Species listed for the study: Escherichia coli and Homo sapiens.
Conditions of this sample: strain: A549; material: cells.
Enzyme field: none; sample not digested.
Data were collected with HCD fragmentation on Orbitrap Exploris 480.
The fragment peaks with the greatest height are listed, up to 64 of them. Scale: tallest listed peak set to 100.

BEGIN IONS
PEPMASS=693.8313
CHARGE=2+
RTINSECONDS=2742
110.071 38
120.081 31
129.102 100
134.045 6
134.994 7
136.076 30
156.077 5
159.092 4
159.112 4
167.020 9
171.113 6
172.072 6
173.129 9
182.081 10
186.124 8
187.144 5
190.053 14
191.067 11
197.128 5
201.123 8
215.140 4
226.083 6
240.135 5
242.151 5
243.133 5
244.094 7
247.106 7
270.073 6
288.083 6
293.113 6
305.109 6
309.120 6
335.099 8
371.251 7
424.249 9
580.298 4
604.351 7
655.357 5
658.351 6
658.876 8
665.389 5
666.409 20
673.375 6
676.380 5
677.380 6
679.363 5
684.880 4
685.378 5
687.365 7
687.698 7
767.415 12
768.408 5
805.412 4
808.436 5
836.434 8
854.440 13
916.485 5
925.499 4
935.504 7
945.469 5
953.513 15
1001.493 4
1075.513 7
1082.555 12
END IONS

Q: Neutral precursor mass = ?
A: 1385.648 Da, the result of (m/z minus 1.00728) times 2.

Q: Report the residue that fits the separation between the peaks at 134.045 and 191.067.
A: Gap 57.022: glycine (G), residue mass 57.021.

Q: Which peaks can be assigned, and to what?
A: 134.045 [y1] | 191.067 [y2] | 305.109 [y3] | 604.351 [b5] | 767.415 [b6] | 854.440 [b7] | 953.513 [b8] | 1082.555 [b9] | 288.083 [y3-NH3] | 836.434 [b7-H2O] | 935.504 [b8-H2O] | 120.081 [immonium F] | 136.076 [immonium Y]

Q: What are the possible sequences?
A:
#1 KSLQFYSVENGD, probability 0.99

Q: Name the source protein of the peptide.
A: Tubulin-specific chaperone E (TBCE, Q15813, Homo sapiens), residues 510 to 521.

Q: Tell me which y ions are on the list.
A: y1, y2 and y3.